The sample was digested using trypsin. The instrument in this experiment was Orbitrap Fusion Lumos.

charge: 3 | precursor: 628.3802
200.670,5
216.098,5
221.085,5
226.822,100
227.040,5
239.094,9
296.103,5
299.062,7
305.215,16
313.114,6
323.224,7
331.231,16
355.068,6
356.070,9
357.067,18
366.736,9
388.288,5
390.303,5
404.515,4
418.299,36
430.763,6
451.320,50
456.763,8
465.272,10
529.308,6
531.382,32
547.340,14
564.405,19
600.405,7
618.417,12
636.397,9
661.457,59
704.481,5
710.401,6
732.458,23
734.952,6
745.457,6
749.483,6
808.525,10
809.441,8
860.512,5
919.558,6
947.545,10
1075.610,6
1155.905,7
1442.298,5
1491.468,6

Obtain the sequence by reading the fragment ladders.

The uncharged mass of the precursor at m/z 628.3802 (3+) is 1882.119 Da.

Here is the y series, read from the C-terminus and starting from water plus a proton (19.018):
y1 451.320: +432.302 = K(+304.21)
y2 564.405: +113.085 = L/I
y3 661.457: +97.052 = P
y4 808.525: +147.068 = F
Beyond the last y ion, up to the whole peptide (MH+): 1074.60 = unidentified residues

b ions read from the N-terminal end; the starting point is a proton (1.007):
b1 418.299: +417.292 = L/I with the terminal +304.21
b2 531.382: +113.083 = L/I
b3 618.417: +87.035 = S
b4 732.458: +114.041 = N
b5 860.512: +128.054 = Q
b6 947.545: +87.033 = S
b7 1075.610: +128.065 = Q

It matches (tmtpro)-LLSNQSQFPLK(tmtpro), which is 1882.117 Da by calculation. Caveat: nothing in these steps tells L from I.

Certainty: confident
What each peak is: 216.098 = internal QS; 305.215 = tag ion; 331.231 = y3 2+; 390.303 = a1; 418.299 = b1; 451.320 = y1; 531.382 = b2; 564.405 = y2; 600.405 = b3-H2O; 618.417 = b3; 661.457 = y3; 732.458 = b4; 808.525 = y4; 860.512 = b5; 919.558 = y5-NH3; 947.545 = b6; 1075.610 = b7